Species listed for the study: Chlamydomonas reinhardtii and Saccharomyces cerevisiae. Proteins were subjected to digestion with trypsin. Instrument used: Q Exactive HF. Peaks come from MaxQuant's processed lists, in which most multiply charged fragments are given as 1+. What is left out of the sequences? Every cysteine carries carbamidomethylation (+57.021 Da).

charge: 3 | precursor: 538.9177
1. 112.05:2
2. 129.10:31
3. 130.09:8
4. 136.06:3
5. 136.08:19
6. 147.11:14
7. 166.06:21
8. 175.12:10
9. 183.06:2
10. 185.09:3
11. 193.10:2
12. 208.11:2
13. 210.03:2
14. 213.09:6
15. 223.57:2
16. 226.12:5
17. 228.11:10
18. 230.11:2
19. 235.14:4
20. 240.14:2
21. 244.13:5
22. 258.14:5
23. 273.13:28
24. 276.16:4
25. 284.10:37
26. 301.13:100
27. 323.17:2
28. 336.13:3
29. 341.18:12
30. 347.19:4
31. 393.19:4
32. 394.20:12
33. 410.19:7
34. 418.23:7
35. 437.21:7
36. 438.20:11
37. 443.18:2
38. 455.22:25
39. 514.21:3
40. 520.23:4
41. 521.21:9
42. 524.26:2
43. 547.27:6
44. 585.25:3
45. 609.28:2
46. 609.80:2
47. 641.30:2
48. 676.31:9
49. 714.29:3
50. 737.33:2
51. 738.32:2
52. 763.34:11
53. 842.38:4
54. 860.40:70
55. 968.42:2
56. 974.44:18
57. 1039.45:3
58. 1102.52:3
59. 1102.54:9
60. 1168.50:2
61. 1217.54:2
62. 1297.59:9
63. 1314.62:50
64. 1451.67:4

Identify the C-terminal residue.
Lysine [K].

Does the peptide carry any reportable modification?
No, none to report.

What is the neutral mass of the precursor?
1613.731 Da, where the mass equals 3 times (m/z − 1.00728).

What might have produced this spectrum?
1. YHPDKNPSEEAAEK (99%)

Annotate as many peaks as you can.
129.10 -> y1-H2O; 130.09 -> y1-NH3; 136.08 -> Y immonium; 147.11 -> y1; 185.09 -> int PS; 213.09 -> int PD; 244.13 -> int DK; 258.14 -> y2-H2O; 273.13 -> a2; 276.16 -> y2; 301.13 -> b2; 341.18 -> int PDK; 347.19 -> y3; 418.23 -> y4; 443.18 -> int PSEE; 455.22 -> int PDKN; 514.21 -> int PSEEA; 547.27 -> y5; 585.25 -> int PSEEAA; 609.28 -> y11 2+; 641.30 -> b5; 676.31 -> y6; 738.32 -> b6-NH3; 763.34 -> y7; 842.38 -> y8-H2O; 860.40 -> y8; 974.44 -> y9; 1102.54 -> y10; 1297.59 -> y12-NH3; 1314.62 -> y12; 1451.67 -> y13

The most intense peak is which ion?
The identity of the m/z 301.13 peak is b2: the first 2 residues (YH), charge 1+.

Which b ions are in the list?
b2 and b5.